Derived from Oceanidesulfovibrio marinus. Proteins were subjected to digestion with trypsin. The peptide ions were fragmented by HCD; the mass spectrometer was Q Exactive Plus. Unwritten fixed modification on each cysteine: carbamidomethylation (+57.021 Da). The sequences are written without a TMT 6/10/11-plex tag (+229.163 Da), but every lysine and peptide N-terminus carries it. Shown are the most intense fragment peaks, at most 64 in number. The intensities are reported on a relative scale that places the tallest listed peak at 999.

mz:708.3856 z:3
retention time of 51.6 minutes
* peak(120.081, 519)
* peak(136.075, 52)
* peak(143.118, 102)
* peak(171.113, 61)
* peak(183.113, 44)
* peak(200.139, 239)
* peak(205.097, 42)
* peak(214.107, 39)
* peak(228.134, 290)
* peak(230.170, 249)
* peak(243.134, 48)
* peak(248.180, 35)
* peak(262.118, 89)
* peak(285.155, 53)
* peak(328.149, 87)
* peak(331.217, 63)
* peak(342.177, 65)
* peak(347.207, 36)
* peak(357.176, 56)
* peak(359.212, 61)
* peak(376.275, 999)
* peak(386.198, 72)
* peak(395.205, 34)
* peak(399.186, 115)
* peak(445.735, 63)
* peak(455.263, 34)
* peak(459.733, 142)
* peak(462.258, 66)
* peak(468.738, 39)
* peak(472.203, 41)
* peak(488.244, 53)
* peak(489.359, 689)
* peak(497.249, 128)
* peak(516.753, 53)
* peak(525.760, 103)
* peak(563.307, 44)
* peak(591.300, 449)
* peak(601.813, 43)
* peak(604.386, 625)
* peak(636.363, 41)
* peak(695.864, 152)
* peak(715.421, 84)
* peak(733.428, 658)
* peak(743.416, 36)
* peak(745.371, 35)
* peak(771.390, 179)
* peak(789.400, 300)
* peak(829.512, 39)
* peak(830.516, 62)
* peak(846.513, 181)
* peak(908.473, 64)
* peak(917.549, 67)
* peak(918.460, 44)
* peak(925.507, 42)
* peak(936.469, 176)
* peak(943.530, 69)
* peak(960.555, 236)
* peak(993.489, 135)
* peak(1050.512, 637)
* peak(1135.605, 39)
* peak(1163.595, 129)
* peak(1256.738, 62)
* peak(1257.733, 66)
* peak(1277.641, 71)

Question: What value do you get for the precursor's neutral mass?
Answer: Evaluating 3 × (m/z − 1.00728) gives 2122.135 Da.

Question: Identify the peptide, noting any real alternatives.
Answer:
1. TMEPTFGGINLEDIK | high

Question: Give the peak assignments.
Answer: y1 +K = 376.275 | y2 +I = 489.359 | y3 +D = 604.386 | y4 +E = 733.428 | y5 +L = 846.513 | y6 +N = 960.555 | b1 +T = 331.217 | b2 +M = 462.258 | b3 +E = 591.300 | b5 +PT = 789.400 | b6 +F = 936.469 | b7 +G = 993.489 | b8 +G = 1050.512 | b9 +I = 1163.595 | b10 +N = 1277.641 | y4-H2O = 715.421 | y6-NH3 = 943.530 | b5-H2O = 771.390 | b6-H2O = 918.460 | a3 = 563.307 | a6 = 908.473 | a9 = 1135.605 | internal GI-CO = 143.118 | internal GI = 171.113 | internal IN-CO = 200.139 | internal FG = 205.097 | internal IN = 228.134 | internal LE = 243.134 | internal FGG = 262.118 | internal GIN = 285.155 | internal EPT = 328.149 | internal GGIN = 342.177 | internal NLE = 357.176 | internal NLED = 472.203 | immonium F = 120.081 | tag ion = 230.170

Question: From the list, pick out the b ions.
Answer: b1, b2, b3, b5, b6, b7, b8, b9 and b10.